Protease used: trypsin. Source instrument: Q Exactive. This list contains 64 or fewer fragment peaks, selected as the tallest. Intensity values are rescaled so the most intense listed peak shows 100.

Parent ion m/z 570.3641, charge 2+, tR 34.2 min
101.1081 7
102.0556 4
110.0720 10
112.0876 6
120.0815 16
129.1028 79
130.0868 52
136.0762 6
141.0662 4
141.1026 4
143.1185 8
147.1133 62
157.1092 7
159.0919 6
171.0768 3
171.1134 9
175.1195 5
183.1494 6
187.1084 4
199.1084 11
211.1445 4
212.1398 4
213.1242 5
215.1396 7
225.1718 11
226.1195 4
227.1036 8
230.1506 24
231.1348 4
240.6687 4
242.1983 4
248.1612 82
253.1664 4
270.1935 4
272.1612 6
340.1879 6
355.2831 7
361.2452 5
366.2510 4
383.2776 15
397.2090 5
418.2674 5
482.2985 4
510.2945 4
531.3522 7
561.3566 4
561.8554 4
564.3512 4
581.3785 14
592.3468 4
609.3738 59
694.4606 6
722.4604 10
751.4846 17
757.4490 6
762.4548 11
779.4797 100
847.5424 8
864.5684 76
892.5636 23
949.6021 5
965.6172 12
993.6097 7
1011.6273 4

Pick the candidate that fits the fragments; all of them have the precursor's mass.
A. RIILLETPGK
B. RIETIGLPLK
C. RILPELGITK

RILPELGITK, listed as C. Matched ions (b and y): 5 for A, 3 for B and 13 for C.

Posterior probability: 99%
Identified fragments: 147.11 -> y1, 248.16 -> y2, 361.25 -> y3, 418.27 -> y4, 531.35 -> y5, 757.45 -> y7, 270.19 -> b2, 383.28 -> b3, 609.37 -> b5, 722.46 -> b6, 779.48 -> b7, 892.56 -> b8, 993.61 -> b9, 129.10 -> y1-H2O, 130.09 -> y1-NH3, 230.15 -> y2-H2O, 231.13 -> y2-NH3, 253.17 -> b2-NH3, 366.25 -> b3-NH3, 592.35 -> b5-NH3, 762.45 -> b7-NH3, 242.20 -> a2, 355.28 -> a3, 581.38 -> a5, 694.46 -> a6, 751.48 -> a7, 864.57 -> a8, 965.62 -> a9, 561.36 -> precursor-H2O(2+), 561.86 -> precursor-NH3(2+), 143.12 -> internal LG-CO, 171.11 -> internal LG, 183.15 -> internal LP-CO, 199.11 -> internal PE-CO, 211.14 -> internal LP, 215.14 -> internal IT, 227.10 -> internal PE, 272.16 -> internal GIT, 340.19 -> internal LPE, 397.21 -> internal PELG, 510.29 -> internal PELGI, 101.11 -> immonium K, 102.06 -> immonium E, 112.09 -> immonium R-NH3